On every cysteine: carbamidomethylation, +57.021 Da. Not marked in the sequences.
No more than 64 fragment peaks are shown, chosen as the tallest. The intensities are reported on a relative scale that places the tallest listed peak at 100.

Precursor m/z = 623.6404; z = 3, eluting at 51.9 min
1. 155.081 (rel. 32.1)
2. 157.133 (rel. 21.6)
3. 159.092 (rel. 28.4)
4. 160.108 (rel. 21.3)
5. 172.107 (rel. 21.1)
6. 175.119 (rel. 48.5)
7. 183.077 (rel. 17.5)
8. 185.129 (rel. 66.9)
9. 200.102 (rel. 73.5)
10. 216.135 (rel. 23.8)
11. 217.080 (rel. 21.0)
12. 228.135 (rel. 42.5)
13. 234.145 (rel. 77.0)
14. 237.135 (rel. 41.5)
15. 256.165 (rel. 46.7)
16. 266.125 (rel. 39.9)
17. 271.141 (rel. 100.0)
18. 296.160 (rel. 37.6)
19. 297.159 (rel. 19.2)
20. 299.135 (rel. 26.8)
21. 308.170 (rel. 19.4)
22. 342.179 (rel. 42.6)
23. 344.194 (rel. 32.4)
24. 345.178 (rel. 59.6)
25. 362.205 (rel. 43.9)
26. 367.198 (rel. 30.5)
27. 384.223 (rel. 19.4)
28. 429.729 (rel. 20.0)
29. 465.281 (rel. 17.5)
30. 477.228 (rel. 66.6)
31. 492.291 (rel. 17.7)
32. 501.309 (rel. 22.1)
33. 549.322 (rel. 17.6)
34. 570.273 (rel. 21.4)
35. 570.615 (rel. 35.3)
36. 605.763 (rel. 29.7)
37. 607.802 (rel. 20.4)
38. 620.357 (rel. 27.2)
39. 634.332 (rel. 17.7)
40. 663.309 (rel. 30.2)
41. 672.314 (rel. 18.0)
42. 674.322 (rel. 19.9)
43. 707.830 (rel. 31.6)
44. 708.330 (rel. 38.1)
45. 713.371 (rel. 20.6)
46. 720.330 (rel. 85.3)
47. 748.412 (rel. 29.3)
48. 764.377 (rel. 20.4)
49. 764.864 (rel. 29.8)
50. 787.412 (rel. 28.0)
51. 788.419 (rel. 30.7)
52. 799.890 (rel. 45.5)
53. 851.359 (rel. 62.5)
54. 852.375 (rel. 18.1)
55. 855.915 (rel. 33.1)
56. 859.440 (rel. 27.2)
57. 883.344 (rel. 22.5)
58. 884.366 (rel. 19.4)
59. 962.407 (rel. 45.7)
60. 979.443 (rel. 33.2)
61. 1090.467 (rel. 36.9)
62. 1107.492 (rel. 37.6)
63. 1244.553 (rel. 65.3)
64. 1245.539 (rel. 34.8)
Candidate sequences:
1. AAQALAVHQQMGWDQSK - 98%
Mods: none | Formula: C80H125N25O25S | Precursor error: -0.3 ppm | Intensity explained: 62% | Backbone bonds with an ion: 13 of 16 | Protein match: Acetyl-CoA acetyltransferase (Acetoacetyl-CoA thiolase) (phaA, Q1LNN6) | Precursor neutral mass: 1867.899 Da | Specificity: one end was not made by the enzyme | Stretches of unproven order: A1-Q3, S16-K17
Annotated peaks: b3 (271.141), y6 (720.330), y2 (234.145), int(AQ) (200.102), int(AL) (185.129), y4 (477.228), y10 (1244.553), y7 (851.359), y3-NH3 (345.178), int(ALA) (256.165), y8-NH3 (962.407), y14++ (799.890), y3 (362.205), b4 (342.179), int(VH) (237.135), int(HQ) (266.125), y12++ iso1 (708.330), y9 (1107.492), y9-NH3 (1090.467), y8 (979.443), y3-H2O (344.194), y12++ (707.830), y5 (663.309), Imm-W (159.092), y2-H2O (216.135), int(AL-CO) (157.133), int(AQ-CO) (172.107), y13++ (764.377), int(AQAL) (384.223), int(AVH) (308.170), y11++ (672.314)

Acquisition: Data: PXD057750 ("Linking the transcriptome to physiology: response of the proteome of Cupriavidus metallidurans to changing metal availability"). This one is from Cupriavidus metallidurans CH34. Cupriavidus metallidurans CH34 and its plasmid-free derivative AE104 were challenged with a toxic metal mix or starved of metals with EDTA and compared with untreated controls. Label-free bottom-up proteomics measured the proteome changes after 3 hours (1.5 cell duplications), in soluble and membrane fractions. Conditions of this sample: medium: Tris-buffered mineral salt medium with sodium gluconate. Proteins were subjected to digestion with trypsin. Instrument: Orbitrap Exploris 480 (fragmentation by HCD).